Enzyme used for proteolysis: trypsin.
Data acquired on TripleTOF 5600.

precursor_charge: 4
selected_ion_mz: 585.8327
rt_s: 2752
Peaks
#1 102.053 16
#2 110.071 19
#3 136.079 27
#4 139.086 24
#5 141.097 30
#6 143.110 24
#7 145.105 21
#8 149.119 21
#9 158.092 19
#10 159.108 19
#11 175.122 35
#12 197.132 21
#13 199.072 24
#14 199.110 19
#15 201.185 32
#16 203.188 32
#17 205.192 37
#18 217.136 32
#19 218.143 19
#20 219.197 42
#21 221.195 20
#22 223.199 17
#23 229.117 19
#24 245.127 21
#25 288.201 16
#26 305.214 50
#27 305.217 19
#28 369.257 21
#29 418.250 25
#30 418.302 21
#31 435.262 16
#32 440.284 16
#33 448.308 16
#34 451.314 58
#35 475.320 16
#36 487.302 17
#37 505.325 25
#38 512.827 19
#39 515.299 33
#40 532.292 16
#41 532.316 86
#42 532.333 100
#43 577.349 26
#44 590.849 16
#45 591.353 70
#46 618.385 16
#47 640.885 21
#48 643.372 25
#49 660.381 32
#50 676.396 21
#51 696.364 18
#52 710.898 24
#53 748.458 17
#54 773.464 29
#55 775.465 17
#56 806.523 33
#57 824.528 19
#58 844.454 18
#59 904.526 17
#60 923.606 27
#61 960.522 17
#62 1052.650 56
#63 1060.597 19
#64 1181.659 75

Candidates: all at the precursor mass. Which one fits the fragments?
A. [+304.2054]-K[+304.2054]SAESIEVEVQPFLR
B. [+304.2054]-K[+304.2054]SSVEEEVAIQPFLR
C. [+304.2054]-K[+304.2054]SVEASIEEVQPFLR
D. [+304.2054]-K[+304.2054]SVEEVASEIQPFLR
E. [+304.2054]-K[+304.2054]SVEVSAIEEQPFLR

Candidate D, [+304.2054]-K[+304.2054]SVEEVASEIQPFLR. Match counts for b and y ions: 6 for A, 7 for B, 8 for C, 13 for D and 8 for E.

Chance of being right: 0.90
Fragment matches:
175.12 y(1)
288.20 y(2)
218.14 y(3)++
532.32 y(4)
660.38 y(5)
773.46 y(6)
1060.60 y(9)
369.26 b(1)++
923.61 b(3)
1052.65 b(4)
591.35 b(5)++
640.89 b(6)++
676.40 b(7)++
158.09 y(1)-NH3
418.25 y(3)-NH3
515.30 y(4)-NH3
806.52 b(2)-H2O
102.05 imm. E
305.21 intact tag